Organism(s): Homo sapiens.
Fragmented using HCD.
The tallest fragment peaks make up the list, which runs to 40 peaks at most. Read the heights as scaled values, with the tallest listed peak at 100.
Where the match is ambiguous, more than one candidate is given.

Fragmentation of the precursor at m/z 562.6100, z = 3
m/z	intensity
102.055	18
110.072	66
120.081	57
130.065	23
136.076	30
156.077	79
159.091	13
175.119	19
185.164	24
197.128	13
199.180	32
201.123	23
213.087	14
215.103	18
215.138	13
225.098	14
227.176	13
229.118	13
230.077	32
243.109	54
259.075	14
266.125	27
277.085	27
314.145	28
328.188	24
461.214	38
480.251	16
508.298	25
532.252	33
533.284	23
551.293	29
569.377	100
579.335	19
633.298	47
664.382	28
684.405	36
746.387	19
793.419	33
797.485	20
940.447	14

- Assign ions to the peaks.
  156.077 is y1+ | 110.072 is imm. H | 120.081 is imm. F | 243.109 is y2+ | 633.298 is y6+ | 461.214 is y4+ | 793.419 is b8+ | 532.252 is y5+ | 551.293 is b6+ | 314.145 is y3+ | 664.382 is b7+ | 266.125 is b3+ | 277.085 is internal EM[+15.9949] | 533.284 is b6-H2O+ | 746.387 is y7+ | 102.055 is imm. E | 480.251 is b5+ | 259.075 is internal EM[+15.9949]-H2O | 940.447 is b9+ | 225.098 is y2-H2O+ | 197.128 is internal LT-H2O | 215.138 is internal LT

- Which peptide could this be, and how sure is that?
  {"GAHLTALEM[+15.9949]LTAFASH": 0.90}

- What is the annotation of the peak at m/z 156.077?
  Peak at m/z 156.077, assigned y1+: the last residue (H), charge 1+.

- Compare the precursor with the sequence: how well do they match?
  The calculated m/z equals 562.6154; accordingly, the error equals -9.6 ppm.

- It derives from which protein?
  Large ribosomal subunit protein mL53 (MRPL53, Q96EL3), residues 78 to 93.